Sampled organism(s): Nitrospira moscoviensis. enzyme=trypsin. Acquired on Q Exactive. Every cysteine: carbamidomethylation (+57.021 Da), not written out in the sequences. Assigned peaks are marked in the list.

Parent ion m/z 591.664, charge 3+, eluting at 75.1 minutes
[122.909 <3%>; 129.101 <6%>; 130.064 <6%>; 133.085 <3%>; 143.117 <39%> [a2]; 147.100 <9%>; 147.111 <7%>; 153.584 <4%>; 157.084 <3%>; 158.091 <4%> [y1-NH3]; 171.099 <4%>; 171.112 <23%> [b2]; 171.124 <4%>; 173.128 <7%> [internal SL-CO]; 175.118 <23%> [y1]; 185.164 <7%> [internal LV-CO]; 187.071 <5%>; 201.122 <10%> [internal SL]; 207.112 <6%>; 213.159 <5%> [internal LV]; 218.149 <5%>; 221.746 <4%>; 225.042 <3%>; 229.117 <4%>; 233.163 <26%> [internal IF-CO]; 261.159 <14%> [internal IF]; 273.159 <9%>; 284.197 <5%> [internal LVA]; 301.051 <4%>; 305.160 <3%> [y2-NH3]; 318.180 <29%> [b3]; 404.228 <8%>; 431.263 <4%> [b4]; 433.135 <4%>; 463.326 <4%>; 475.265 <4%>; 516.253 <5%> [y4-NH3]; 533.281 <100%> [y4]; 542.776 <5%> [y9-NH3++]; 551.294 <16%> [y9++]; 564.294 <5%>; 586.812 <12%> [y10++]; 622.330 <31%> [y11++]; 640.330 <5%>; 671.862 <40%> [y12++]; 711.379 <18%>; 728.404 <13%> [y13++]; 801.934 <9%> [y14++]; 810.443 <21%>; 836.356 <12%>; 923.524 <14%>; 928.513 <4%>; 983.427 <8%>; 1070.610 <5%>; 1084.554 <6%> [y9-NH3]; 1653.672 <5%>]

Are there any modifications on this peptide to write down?
No, there is none to report.

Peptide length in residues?
The peptide has 16 residues.

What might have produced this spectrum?
* GIFLVAAPSLRDPNFR, probability 99%

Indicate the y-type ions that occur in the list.
y1, y4, y9, y10, y11, y12, y13 and y14.

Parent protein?
UPF0301 protein NITMOv2_3594 (NITMOv2_3594, A0A0K2GGC1), residues 8 to 23.

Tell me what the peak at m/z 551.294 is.
The peak at m/z 551.294 is assigned to y9++, which represents the last 9 residues (PSLRDPNFR), charge 2+.